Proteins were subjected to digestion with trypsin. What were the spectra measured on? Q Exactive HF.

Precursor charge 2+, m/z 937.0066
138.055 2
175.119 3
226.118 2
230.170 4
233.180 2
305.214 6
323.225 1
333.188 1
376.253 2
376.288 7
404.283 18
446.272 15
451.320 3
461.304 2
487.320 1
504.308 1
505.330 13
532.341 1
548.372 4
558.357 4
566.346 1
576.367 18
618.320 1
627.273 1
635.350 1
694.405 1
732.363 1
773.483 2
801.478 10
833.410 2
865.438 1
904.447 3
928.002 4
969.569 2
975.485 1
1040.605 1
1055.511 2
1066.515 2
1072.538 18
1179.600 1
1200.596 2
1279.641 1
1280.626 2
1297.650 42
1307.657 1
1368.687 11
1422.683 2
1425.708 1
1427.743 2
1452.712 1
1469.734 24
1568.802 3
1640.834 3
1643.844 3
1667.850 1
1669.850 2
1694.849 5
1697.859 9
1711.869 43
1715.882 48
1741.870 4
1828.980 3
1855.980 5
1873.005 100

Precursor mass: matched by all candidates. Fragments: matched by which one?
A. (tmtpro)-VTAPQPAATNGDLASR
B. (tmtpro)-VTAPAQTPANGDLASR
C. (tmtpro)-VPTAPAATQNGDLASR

Answer A: (tmtpro)-VTAPQPAATNGDLASR. b and y ion matches: 20 for A, 13 for B and 9 for C.

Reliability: 99%
Peak assignments:
  1873.005 prec+
  1297.650 y13+
  1469.734 y15+
  1072.538 y11+
  576.367 b3+
  404.283 b1+
  446.272 y4+
  505.330 b2+
  1368.687 y14+
  801.478 b5+
  376.288 a1+
  305.214 cleaved tag
  928.002 prec-H2O++
  558.357 b3-H2O+
  548.372 a3+
  175.119 y1+
  904.447 y9+
  1427.743 b12+
  1280.626 y13-NH3+
  969.569 b7+
  833.410 y8+
  773.483 a5+
  1055.511 y11-NH3+
  1200.596 y12+
  226.118 internal-PQ
  487.320 b2-H2O+
  975.485 y10+
  618.320 y6+
  1040.605 b8+
  1279.641 y13-H2O+
  732.363 y7+
  1452.712 y15-NH3+
  333.188 y3+